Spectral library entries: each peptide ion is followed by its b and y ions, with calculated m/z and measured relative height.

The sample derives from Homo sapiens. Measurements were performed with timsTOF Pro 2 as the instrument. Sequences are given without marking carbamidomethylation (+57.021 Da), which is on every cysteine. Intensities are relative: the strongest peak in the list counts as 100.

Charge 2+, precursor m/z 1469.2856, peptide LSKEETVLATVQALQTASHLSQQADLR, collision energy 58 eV
587.304|45.5(b5) 900.504|59.1(b8) 1072.589|95.5(b10) 1326.676|95.5(y12) 1454.735|100.0(y13)

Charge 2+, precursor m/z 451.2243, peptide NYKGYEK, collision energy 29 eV
276.155|23.6(y2) 439.219|18.8(y3) 463.230|17.0(b4) 496.240|100.0(y4) 624.335|89.1(y5) 787.398|21.8(y6)

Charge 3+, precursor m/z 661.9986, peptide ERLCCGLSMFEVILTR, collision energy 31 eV
389.251|42.4(y3) 502.335|47.8(y4) 554.241|100.0(b9++) 601.403|52.2(y5) 730.446|41.3(y6) 776.318|23.9(b6) 877.514|10.9(y7) 889.402|10.9(b7)
976.434|41.3(b8) 1008.555|77.2(y8) 1107.474|37.0(b9)

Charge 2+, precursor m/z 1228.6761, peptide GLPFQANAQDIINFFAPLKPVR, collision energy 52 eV
268.166|100.0(b3) 371.240|30.8(y3) 543.293|21.7(b5) 612.419|9.2(y5) 709.472|16.7(y6) 1188.689|8.3(y10) 1301.773|8.3(y11) 1414.857|29.2(y12)

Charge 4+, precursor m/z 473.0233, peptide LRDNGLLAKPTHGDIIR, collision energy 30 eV
270.192|27.0(b2) 288.203|5.2(y2) 355.701|60.1(y6++) 385.219|14.5(b3) 401.287|42.0(y3) 406.225|5.2(y7++) 454.751|20.2(y8++) 499.262|5.2(b4)
516.314|10.9(y4) 518.799|21.2(y9++) 556.284|100.0(b5) 573.336|66.8(y5) 669.368|71.5(b6) 710.394|14.0(y6) 782.452|5.7(b7) 811.442|47.7(y7)
853.489|11.4(b8) 908.495|32.6(y8)

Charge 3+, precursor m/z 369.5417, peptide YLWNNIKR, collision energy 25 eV
303.214|43.4(y2) 416.298|62.3(y3) 530.341|52.8(y4) 644.384|45.3(y5) 830.463|100.0(y6)

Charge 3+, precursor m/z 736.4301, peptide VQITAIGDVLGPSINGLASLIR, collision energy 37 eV
228.134|28.9(b2) 288.203|15.5(y2) 341.218|37.3(b3) 401.287|9.2(y3) 442.266|21.8(b4) 488.319|40.8(y4) 513.303|21.8(b5) 522.314|26.0(y10++)
559.356|100.0(y5) 570.840|95.8(y11++) 599.351|7.0(y12++) 626.387|37.3(b6) 655.893|26.8(y13++) 672.440|16.9(y6) 683.409|84.5(b7) 729.462|81.7(y7)
791.452|28.2(y16++) 798.436|53.5(b8) 843.505|82.4(y8) 883.512|21.8(y18++) 897.504|31.0(b9) 956.589|9.2(y9) 1010.588|9.9(b10) 1043.621|7.7(y10)
1067.609|15.5(b11) 1140.674|45.1(y11) 1197.695|73.2(y12) 1310.779|31.0(y13) 1478.821|17.6(b15) 1581.896|16.2(y16)

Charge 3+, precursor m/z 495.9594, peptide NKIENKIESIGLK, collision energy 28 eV
317.218|14.3(y3) 356.229|37.1(b3) 380.234|41.4(y7++) 420.751|70.0(b7++) 430.302|50.0(y4) 485.272|14.3(b4) 501.303|38.6(y9++) 517.334|14.3(y5)
565.824|52.9(y10++) 613.841|84.3(b11++) 622.366|81.4(y11++) 646.377|100.0(y6) 686.414|72.9(y12++) 727.410|74.3(b6) 759.461|32.9(y7) 887.556|52.9(y8)
1001.599|37.1(y9)